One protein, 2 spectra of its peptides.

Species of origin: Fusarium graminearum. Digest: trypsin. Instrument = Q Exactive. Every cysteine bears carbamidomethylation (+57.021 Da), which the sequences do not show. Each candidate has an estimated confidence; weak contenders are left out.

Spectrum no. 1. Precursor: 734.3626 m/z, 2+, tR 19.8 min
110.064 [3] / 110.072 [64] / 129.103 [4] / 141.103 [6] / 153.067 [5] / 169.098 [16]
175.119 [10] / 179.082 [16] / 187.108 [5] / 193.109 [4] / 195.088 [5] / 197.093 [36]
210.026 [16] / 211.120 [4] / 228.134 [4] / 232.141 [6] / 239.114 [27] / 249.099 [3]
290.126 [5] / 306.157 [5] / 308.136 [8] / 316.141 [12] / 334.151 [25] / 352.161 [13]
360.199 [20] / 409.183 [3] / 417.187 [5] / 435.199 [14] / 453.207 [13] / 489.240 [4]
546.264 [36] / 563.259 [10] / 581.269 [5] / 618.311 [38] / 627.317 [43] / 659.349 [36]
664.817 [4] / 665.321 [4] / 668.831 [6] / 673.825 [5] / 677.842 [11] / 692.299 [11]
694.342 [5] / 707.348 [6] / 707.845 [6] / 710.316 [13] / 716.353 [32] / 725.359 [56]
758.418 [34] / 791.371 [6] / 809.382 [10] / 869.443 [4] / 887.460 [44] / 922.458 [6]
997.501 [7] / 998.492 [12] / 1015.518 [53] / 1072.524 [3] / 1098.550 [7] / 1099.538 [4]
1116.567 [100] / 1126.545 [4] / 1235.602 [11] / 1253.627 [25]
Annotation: 110.072: Imm-H; 175.119: y1; 187.108: a2; 197.093: b2-H2O; 211.120: int. TH-CO; 232.141: y2; 239.114: int. TH; 334.151: b3-H2O; 352.161: b3; 360.199: y3; 435.199: b4-H2O; 453.207: b4; 489.240: y4; 546.264: y5; 563.259: b5-H2O; 581.269: b5; 618.311: y11-H2O++; 627.317: y11++; 659.349: y6; 668.831: y12-H2O++; 677.842: y12++; 692.299: b6-H2O; 710.316: b6; 725.359: parent-H2O++; 758.418: y7; 791.371: b7-H2O; 809.382: b7; 869.443: y8-H2O; 887.460: y8; 922.458: b8; 997.501: y9-H2O; 998.492: y9-NH3; 1015.518: y9; 1098.550: y10-H2O; 1099.538: y10-NH3; 1116.567: y10; 1253.627: y11
Best match: [Acetyl]-ATHTQEVLGEQGR (prob. 0.90)

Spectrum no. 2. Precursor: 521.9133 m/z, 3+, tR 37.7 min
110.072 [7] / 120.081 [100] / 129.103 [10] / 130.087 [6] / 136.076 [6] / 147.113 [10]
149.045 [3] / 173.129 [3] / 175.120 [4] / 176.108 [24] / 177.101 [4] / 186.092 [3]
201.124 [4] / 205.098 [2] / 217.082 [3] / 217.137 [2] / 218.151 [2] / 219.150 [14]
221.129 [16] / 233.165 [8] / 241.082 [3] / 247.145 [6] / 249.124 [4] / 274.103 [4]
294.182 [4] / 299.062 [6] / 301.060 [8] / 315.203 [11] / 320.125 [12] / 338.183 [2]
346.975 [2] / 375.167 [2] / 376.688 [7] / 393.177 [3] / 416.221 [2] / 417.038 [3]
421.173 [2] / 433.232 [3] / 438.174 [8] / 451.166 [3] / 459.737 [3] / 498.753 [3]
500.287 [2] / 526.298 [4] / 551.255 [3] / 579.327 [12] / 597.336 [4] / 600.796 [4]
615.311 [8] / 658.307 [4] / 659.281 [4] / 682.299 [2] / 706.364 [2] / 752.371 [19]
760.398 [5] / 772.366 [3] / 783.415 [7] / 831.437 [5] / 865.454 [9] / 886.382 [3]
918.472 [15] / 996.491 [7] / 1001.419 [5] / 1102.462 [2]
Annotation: 110.072: Imm-H; 120.081: Imm-F; 129.103: y1-H2O; 130.087: y1-NH3; 147.113: y1; 177.101: int. GF-CO; 201.124: y2-NH3; 205.098: int. GF; 217.082: int. TD; 218.151: y2; 221.129: a2; 249.124: b2; 274.103: int. TDG; 315.203: y3; 320.125: int. DGF; 376.688: y7++; 393.177: a4; 421.173: b4; 433.232: y8++; 438.174: int. HS[Formyl]GQ; 451.166: int. DGFM; 498.753: y9++; 500.287: y5; 600.796: y11++; 615.311: y6; 658.307: y12++; 752.371: y7; 865.454: y8; 996.491: y9
Best match: FTDGFMIHS[Formyl]GQPAK (prob. 0.90)

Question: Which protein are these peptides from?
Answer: 40S ribosomal protein S3 (FUG_LOCUS465452, A0A2H3HTA7, Gibberella zeae).

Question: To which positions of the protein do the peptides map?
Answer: ATHTQEVLGEQGR (55-67), FTDGFMIHSGQPAK (155-168).

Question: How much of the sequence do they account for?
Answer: The sequence coverage is 27 of 260 residues, equal to 10%.